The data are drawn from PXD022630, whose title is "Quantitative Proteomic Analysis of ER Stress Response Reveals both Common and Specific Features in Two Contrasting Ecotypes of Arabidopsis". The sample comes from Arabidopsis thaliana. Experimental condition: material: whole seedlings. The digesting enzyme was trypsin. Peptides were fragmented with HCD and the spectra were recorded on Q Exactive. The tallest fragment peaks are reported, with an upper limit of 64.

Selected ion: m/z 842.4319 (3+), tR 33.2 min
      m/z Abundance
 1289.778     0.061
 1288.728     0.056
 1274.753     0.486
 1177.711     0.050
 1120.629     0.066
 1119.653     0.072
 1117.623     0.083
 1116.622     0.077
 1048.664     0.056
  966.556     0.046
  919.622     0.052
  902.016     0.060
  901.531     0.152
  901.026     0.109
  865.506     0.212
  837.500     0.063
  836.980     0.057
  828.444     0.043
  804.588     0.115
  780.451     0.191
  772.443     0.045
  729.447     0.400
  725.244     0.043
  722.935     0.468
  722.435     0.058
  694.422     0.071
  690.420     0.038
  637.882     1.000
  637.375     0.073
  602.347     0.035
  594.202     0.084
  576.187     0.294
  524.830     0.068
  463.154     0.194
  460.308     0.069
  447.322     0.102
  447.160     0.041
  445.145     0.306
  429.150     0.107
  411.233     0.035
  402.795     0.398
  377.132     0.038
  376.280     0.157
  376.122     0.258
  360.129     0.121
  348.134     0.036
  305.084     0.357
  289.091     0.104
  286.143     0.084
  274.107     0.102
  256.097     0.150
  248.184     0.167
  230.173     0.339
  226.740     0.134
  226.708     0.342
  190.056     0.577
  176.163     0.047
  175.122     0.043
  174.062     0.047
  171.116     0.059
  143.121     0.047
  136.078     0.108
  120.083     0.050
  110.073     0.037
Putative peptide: (+42.01)-M(+15.99)DASMMAGLDGLPEEDK(+229.16)AK(+229.16), probability 0.80 or (+42.01)-MDASM(+15.99)MAGLDGLPEEDK(+229.16)AK(+229.16), probability 0.15
The fragments leave the site open.
Protein: Mitochondrial import inner membrane translocase subunit TIM9 (TIM9, Q9XGX9) | Position in protein: 1-19 | Measured neutral mass: 2524.274 Da
Ion assignments under the best match:
143.121  int GL-CO
171.116  int GL
190.056  b1+
230.173  tag ion
256.097  int DAS-H2O
274.107  int DAS
286.143  int GLD
305.084  b2+
348.134  a3+
376.122  b3+
376.280  y1+
377.132  b3+ iso1
402.795  y3++
445.145  b4-H2O+
447.322  y2+
460.308  y4++
463.154  b4+
524.830  y5++
576.187  b5-H2O+
594.202  b5+
602.347  int EDK(+229.16)
637.882  y7++
694.422  y8++
722.935  y9++
725.244  b6+
780.451  y10++
804.588  y3+
828.444  int PEEDK(+229.16)
836.980  y11++
865.506  y12++
901.026  y13++
901.531  y13++ iso1
919.622  y4+
966.556  y14++
1048.664  y5+
1177.711  y6+
1274.753  y7+